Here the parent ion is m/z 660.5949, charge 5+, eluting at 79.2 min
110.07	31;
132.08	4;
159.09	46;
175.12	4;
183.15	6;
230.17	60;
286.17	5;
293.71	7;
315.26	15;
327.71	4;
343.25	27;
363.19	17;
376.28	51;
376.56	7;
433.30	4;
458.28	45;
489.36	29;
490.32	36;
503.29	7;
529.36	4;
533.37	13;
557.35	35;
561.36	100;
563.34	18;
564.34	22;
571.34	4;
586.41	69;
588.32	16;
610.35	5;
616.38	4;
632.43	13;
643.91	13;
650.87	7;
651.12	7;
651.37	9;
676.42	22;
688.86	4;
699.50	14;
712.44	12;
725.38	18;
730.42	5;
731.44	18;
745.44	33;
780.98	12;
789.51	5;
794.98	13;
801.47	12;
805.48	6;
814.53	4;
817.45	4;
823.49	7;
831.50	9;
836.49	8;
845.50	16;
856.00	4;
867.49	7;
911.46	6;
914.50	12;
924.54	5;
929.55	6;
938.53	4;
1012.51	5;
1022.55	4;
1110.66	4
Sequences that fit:
1. [+229.1629]-IDVPFIGRPPPAVTWHK[+229.1629]DDIPLK[+229.1629] 0.99
PTMs: a TMT 6/10/11-plex tag on the N-terminus, a TMT 6/10/11-plex tag on K17 and a TMT 6/10/11-plex tag on K23 | Molecular formula: C148[13C]12H251N34[15N]3O37 | Precursor error: +5.2 ppm | Bond coverage: 16 of 22 | Residues whose order the peaks leave open: P4-F5, I6-R8, P9-A12
Fragment assignments:
* 110.07 = H immonium
* 159.09 = W immonium
* 230.17 = cleaved tag
* 293.71 = y3++
* 315.26 = a1
* 343.25 = b1
* 376.28 = y1
* 458.28 = b2
* 489.36 = y2
* 529.36 = a3
* 557.35 = b3
* 564.34 = b8++
* 571.34 = int. PFIGR
* 586.41 = y3
* 588.32 = int. K[+229.1629]DD
* 610.35 = int. HK[+229.1629]D
* 643.91 = y7++
* 699.50 = y4
* 712.44 = y8++
* 725.38 = int. HK[+229.1629]DD
* 745.44 = b12++
* 794.98 = b13++
* 801.47 = b5
* 805.48 = y9++
* 814.53 = y5
* 836.49 = b14-H2O++
* 845.50 = b14++
* 856.00 = y10++
* 867.49 = b19+++
* 929.55 = y6
* 938.53 = b15++
* 1110.66 = b8-NH3

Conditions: Origin (species): Mus musculus. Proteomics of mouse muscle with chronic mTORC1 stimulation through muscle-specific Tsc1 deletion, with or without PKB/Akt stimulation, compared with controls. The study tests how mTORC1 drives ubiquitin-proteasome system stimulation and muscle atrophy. Recorded for this sample: material: skeletal muscle. enzyme=trypsin. Data were collected on Q Exactive HF.